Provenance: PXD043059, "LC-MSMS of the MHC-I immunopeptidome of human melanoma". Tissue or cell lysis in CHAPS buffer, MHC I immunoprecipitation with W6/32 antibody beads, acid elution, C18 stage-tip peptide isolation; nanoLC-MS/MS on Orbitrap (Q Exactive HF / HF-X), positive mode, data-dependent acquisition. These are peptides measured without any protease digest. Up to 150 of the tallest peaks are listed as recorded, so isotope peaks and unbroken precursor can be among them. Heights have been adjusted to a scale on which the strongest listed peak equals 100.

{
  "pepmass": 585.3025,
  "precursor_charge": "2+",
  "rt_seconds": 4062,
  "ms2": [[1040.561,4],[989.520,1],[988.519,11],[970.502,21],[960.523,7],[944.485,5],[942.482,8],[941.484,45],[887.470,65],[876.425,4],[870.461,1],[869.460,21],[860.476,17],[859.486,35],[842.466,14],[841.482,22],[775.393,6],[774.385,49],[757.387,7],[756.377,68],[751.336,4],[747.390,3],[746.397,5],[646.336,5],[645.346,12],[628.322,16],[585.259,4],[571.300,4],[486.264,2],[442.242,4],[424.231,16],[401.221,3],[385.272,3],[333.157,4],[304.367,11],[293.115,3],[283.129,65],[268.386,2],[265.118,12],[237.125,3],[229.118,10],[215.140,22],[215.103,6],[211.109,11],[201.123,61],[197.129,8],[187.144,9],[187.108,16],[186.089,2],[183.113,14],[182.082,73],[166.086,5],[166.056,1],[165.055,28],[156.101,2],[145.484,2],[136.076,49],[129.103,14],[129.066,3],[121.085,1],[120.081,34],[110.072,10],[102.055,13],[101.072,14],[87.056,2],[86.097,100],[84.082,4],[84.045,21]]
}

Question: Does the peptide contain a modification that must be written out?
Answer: No, there is none to report.

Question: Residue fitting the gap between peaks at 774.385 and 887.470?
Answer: Here the gap is 113.085, a match for leucine or isoleucine (L/I) with its residue mass of 113.084.

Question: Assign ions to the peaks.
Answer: 84.05 [imm(E-H2O)]; 86.10 [imm(L/I)]; 101.07 [imm(Q)]; 102.06 [a_1+]; 120.08 [imm(F)]; 121.09 [imm(F) 13C]; 136.08 [imm(Y)]; 182.08 [y_1+]; 186.09 [internal GQ]; 187.14 [internal LT-CO]; 197.13 [internal LT-H2O]; 201.12 [a_2+]; 211.11 [b_2-H2O+]; 215.14 [internal LT]; 229.12 [b_2+]; 265.12 [y_2-H2O+]; 283.13 [y_2+]; 333.16 [internal FGQ]; 424.23 [b_4-H2O+]; 442.24 [b_4+]; 571.30 [b_5-H2O+]; 628.32 [b_6-H2O+]; 646.34 [b_6+]; 746.40 [a_7+]; 756.38 [b_7-H2O+]; 757.39 [b_7-H2O+ 13C]; 774.39 [b_7+]; 775.39 [b_7+ 13C]; 869.46 [b_8-H2O+]; 870.46 [b_8-H2O+ 13C]; 887.47 [b_8+]; 941.48 [y_8+]; 942.48 [y_8+ 13C]; 960.52 [a_9+]; 970.50 [b_9-H2O+]; 988.52 [b_9+]; 989.52 [b_9+ 13C]; 1040.56 [y_9+]

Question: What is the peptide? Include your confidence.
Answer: EVGRFGQLTY
Certainty: 0.99

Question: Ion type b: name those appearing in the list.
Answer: b2, b4, b6, b7, b8 and b9.

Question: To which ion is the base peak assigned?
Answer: The ion imm(L/I) accounts for m/z 86.097: the immonium ion of leucine or isoleucine.

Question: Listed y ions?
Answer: y1, y2, y8 and y9.